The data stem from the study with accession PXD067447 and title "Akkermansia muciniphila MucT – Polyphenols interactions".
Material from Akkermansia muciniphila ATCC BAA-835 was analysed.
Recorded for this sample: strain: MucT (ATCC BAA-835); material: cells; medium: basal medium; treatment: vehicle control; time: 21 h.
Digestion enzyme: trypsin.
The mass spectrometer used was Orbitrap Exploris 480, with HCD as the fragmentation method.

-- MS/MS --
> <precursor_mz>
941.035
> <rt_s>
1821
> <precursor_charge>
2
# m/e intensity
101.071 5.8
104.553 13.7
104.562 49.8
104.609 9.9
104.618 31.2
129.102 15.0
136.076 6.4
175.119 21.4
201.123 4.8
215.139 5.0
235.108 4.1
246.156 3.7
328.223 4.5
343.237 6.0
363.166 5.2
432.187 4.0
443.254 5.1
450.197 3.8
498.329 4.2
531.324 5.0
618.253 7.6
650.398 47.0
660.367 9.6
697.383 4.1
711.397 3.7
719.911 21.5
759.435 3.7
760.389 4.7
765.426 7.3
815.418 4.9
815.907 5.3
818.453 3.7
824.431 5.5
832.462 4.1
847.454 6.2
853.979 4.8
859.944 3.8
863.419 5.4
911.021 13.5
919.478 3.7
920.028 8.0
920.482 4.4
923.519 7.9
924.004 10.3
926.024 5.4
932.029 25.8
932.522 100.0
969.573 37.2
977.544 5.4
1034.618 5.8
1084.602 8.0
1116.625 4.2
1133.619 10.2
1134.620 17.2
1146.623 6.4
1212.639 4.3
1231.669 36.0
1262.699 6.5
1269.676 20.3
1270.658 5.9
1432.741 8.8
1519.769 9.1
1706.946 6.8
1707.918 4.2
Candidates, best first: {"SLLEFKELRDKLYAR": "99%"}
Mods: none; Molecular formula: C86H141N23O24; Backbone bonds with an ion: 7 of 14; Protein match: alpha-L-fucosidase (Amuc_0392, B2UNB9); Residues: 352-366; Taxon: Akkermansia muciniphila; Measured neutral mass: 1880.055 Da
What each peak is: 932.522 = prec-NH3^2 | 650.398 = y5 | 1231.669 = b10 | 932.029 = prec-H2O^2 | 719.911 = y11^2 | 175.119 = y1 | 765.426 = y6 | 1706.946 = b14 | 1146.623 = y9-NH3 | 136.076 = Imm-Y | 847.454 = b7 | 1034.618 = y8 | 443.254 = b4 | 201.123 = b2 | 853.979 = b14^2 | 235.108 = YA internal | 832.462 = y13-NH3^2 | 246.156 = y2 | 818.453 = b13^2 | 711.397 = y11-NH3^2